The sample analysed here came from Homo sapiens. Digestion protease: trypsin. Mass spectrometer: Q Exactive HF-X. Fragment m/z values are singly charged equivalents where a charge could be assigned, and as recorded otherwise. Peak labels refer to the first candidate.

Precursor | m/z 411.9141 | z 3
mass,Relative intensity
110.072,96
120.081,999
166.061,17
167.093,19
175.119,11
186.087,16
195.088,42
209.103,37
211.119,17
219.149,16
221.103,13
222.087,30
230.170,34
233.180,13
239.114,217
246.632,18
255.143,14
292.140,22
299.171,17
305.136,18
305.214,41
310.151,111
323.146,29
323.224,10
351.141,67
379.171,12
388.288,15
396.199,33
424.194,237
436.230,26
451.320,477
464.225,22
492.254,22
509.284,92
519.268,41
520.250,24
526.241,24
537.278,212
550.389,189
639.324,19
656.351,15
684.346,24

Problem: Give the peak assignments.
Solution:
* 110.072 = H immonium
* 120.081 = F immonium
* 186.087 = int(AN)
* 209.103 = int(HA)
* 211.119 = a(2)
* 221.103 = b(2)-H2O
* 239.114 = b(2)
* 292.140 = b(3)-H2O
* 299.171 = int(ANL)
* 305.214 = intact tag
* 310.151 = b(3)
* 323.146 = int(HAN)
* 396.199 = a(4)
* 424.194 = b(4)
* 436.230 = int(HANL)
* 451.320 = y(1)
* 509.284 = a(5)
* 519.268 = b(5)-H2O
* 520.250 = b(5)-NH3
* 537.278 = b(5)
* 550.389 = y(2)
* 656.351 = a(6)
* 684.346 = b(6)

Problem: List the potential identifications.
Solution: THANLFVK[TMTpro] [secure, 99%]

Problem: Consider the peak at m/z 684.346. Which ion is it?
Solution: m/z 684.346 is assigned as b(6), that is, the first 6 residues (THANLF), charge 1+.

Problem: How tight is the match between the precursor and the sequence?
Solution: Calc. m/z 411.9140, error +0.2 ppm.

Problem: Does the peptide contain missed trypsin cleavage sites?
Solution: It has none.